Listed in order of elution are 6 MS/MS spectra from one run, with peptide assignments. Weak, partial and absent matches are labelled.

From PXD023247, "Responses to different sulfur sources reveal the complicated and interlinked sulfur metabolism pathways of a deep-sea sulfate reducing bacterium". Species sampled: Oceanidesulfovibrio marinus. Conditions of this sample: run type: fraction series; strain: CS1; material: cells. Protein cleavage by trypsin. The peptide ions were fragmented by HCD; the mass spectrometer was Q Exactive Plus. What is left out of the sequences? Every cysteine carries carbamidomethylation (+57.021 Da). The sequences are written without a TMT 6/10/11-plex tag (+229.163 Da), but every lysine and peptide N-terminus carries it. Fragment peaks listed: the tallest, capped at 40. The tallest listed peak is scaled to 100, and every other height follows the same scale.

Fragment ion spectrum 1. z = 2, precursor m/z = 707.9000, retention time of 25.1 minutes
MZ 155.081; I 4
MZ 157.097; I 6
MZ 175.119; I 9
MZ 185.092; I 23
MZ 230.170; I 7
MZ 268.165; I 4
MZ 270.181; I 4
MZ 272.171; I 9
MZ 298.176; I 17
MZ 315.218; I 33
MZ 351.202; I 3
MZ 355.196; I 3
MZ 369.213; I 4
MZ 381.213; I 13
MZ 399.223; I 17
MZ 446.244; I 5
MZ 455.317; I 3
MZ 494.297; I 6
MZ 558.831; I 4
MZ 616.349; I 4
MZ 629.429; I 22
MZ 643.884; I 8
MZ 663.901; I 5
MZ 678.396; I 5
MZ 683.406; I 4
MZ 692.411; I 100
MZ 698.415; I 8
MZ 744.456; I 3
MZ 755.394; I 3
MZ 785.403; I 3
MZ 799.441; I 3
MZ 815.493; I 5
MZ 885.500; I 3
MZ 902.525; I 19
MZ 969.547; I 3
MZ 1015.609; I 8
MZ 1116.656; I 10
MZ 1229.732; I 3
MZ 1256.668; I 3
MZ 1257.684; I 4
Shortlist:
1. TDGLPGSVGQVR (confidence 55%)
Peak labels: 175.119 -> y1; 230.170 -> tag ion; 446.244 -> b2; 616.349 -> b4; 799.441 -> y8; 969.547 -> y10

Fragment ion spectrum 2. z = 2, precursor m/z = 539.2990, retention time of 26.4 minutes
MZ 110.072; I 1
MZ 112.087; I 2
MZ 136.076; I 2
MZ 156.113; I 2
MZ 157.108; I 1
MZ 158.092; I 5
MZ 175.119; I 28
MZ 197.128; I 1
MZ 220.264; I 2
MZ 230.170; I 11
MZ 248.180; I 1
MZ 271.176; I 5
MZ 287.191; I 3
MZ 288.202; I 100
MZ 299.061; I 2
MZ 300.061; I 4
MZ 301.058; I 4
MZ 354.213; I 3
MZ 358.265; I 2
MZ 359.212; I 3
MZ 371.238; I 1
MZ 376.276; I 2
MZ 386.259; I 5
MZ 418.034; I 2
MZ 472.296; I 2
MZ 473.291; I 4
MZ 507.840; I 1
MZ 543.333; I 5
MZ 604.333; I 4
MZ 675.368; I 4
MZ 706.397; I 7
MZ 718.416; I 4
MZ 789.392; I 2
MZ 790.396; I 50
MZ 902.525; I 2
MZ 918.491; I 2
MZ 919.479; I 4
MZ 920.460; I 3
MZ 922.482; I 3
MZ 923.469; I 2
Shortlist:
1. GVSMADLR (confidence 95%)
Precursor mass error: -1.6 ppm | Backbone bonds with an ion: 7 of 7 | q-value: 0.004 | Order not fixed by the main ion series: none
Peak labels: 112.087 -> immonium R-17; 157.108 -> y1-18; 158.092 -> y1-17; 175.119 -> y1; 230.170 -> tag ion; 271.176 -> y2-17; 287.191 -> b1; 288.202 -> y2; 358.265 -> a2; 386.259 -> b2; 473.291 -> b3; 604.333 -> b4; 675.368 -> b5; 790.396 -> b6

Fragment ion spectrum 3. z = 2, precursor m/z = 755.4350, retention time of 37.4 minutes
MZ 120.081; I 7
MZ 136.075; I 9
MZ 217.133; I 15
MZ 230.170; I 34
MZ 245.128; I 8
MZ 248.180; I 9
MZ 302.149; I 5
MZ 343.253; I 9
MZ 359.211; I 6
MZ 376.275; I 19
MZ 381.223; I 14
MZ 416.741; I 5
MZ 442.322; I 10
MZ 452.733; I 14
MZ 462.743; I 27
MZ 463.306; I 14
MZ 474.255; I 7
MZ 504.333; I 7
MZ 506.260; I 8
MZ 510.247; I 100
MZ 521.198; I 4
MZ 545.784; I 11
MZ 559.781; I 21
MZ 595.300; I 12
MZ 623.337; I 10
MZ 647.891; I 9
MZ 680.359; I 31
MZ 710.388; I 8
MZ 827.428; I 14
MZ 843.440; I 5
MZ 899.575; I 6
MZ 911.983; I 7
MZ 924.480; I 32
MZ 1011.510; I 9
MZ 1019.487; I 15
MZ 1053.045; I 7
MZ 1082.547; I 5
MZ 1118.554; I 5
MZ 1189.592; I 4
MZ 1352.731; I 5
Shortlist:
1. EYEELLQK (confidence 50%)
Peak labels: 136.075 -> immonium Y; 230.170 -> tag ion; 359.211 -> b1; 376.275 -> y1; 504.333 -> y2

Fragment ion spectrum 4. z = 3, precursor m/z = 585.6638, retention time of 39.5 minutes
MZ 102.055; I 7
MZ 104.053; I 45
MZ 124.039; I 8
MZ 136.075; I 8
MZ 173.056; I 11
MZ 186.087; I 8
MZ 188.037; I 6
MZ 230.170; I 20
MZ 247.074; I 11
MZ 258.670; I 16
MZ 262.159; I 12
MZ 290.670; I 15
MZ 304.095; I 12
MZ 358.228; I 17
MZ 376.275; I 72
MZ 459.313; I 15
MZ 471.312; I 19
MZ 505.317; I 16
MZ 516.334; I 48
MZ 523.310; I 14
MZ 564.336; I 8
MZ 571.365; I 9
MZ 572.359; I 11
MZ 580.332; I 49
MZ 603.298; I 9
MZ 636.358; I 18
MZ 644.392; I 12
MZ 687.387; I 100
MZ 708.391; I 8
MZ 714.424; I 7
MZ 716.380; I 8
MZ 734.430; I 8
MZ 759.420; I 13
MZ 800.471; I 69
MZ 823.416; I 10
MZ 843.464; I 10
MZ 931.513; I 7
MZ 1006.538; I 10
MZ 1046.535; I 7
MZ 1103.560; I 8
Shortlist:
1. IVEYSGQIMEK (confidence 85%)
Precursor mass error: +0.3 ppm | Backbone bonds with an ion: 6 of 10 | Order not fixed by the main ion series: I1-E3, S5-Q7
Peak labels: 102.055 -> immonium E; 104.053 -> immonium M; 136.075 -> immonium Y; 230.170 -> tag ion; 376.275 -> y1; 505.317 -> y2; 571.365 -> b3; 636.358 -> y3; 734.430 -> b4; 1006.538 -> b7
Probably co-isolated: QITDLMDGAGM[+15.9949]K [z=3] - 471.312 -> b2; 523.310 -> y2; 572.359 -> b3; 580.332 -> y3; 687.387 -> b4; 708.391 -> y5; 800.471 -> b5; 823.416 -> y6; 931.513 -> b6; 1046.535 -> b7; 1103.560 -> b8

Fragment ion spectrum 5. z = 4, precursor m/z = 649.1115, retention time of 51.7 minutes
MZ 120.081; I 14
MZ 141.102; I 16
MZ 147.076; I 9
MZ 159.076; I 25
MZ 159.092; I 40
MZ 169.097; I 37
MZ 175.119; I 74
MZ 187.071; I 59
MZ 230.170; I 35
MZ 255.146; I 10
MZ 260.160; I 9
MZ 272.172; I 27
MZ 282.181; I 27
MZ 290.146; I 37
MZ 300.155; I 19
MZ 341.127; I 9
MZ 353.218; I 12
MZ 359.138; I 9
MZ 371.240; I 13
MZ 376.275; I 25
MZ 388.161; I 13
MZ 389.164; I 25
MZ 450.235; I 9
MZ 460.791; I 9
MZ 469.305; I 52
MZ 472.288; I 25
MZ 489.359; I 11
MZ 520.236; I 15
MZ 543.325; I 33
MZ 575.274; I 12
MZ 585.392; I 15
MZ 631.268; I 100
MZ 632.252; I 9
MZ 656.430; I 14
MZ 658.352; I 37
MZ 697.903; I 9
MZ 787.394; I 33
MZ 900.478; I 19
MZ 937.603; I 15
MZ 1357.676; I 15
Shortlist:
1. VVDLTEMQAVEREMMLIK (confidence 50%)
Peak labels: 230.170 -> tag ion; 376.275 -> y1; 489.359 -> y2; 543.325 -> b3; 656.430 -> b4

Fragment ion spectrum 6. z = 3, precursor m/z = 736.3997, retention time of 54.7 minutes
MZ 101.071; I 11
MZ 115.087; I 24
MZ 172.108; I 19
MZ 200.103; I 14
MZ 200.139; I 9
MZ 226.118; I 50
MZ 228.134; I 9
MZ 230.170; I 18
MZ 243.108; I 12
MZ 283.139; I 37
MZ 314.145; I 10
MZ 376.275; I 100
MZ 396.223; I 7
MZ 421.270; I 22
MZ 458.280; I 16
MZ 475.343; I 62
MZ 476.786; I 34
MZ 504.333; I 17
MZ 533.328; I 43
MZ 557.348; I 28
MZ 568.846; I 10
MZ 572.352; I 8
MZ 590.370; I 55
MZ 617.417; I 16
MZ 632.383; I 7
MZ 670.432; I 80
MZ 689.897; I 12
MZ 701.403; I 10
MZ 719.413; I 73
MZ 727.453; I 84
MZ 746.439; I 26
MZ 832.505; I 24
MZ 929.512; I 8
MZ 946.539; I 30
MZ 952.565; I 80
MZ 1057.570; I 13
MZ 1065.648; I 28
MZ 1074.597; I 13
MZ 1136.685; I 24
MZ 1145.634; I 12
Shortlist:
1. DTSWICDEGLAILQK (confidence 35%)
Peak labels: 101.071 -> immonium Q; 230.170 -> tag ion; 376.275 -> y1; 504.333 -> y2; 617.417 -> y3